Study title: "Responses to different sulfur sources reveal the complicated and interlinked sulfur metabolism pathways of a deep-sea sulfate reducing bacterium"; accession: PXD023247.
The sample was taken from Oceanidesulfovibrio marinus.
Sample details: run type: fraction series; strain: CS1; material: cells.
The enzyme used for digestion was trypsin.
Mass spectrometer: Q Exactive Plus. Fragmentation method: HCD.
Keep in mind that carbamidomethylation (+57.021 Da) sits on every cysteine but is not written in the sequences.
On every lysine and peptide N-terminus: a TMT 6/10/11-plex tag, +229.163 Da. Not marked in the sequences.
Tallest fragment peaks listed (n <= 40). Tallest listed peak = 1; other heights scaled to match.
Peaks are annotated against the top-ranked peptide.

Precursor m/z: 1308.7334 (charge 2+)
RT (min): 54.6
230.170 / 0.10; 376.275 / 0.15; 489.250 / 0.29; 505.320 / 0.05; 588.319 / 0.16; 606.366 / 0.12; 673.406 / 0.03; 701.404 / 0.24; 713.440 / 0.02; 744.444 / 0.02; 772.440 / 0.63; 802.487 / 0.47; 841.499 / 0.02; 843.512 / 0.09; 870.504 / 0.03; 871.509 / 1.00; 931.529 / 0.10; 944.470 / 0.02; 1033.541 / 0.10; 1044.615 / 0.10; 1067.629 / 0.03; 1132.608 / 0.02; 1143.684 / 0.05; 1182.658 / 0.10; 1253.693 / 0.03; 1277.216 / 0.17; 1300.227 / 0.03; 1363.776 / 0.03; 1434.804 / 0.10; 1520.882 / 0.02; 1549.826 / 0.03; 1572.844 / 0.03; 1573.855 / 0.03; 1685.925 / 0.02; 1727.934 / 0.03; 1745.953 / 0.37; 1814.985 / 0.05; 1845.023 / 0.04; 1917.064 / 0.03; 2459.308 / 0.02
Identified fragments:
| m/z | ion |
|---|---|
| 871.51 | b7 |
| 772.44 | b6 |
| 802.49 | y5 |
| 1745.95 | y14 |
| 489.25 | b3 |
| 701.40 | b5 |
| 588.32 | b4 |
| 376.28 | y1 |
| 606.37 | y3 |
| 1182.66 | b10 |
| 1434.80 | y11 |
| 931.53 | y6 |
| 1044.62 | y7 |
| 230.17 | intact tag |
| 843.51 | a7 |
| 505.32 | y2 |
| 1814.99 | b16 |
| 1143.68 | y8 |
| 1845.02 | y15 |
| 1300.23 | p-NH3++ |
| 1363.78 | y10 |
| 1573.86 | b14 isotope |
| 1067.63 | b9 |
| 1572.84 | b14 |
| 1727.93 | y14-H2O |
| 1549.83 | y12 |
| 1253.69 | b11 |
| 673.41 | a5 |
| 744.44 | a6 |
| 1685.93 | b15 |
Suggested sequence: GSDVLAVPVDAGYVLEPVTEK [very high]
Modifications: only the fixed ones
Chemical formula: C113[13C]8H196N24[15N]2O37
Mass error: +2.2 ppm
Matched intensity: 90%
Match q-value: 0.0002
Residues the ladder does not order: G1-D3, P8-V9, G12-Y13, P17-V18